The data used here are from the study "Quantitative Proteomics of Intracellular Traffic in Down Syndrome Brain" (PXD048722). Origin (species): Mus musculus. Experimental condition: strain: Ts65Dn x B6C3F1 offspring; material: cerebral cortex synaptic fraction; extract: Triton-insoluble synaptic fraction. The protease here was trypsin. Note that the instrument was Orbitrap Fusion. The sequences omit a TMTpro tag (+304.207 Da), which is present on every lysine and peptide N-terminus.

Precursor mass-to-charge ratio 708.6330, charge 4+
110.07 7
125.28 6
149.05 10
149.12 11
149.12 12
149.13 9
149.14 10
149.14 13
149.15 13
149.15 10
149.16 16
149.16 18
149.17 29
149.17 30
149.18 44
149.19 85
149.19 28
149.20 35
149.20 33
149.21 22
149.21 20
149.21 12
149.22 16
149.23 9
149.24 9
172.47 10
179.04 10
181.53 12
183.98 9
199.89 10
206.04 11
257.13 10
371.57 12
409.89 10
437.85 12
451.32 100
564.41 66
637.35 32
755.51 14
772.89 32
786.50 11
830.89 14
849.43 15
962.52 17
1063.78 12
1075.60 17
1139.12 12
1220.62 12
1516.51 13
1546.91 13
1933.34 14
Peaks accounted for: y1 451.32, y2 564.41, b4 637.35, b6 849.43, b7 962.52, b8 1075.60, b12(2+) 772.89, immonium H 110.07
Peptide: GSTSPDLLM[+15.9949]HQGPPDTAEIIK, 90%
Modifications: oxidation on M9
Elemental formula: C111[13C]14H205N27[15N]4O40S
Monoisotopic mass: 2830.5032 Da
Error: -0.1 ppm
Matched intensity: 28%
Precursor neutral mass: 2830.503 Da
Order not shown by the fragments: G1-S4, P5-D6, M9-G12, P13-I19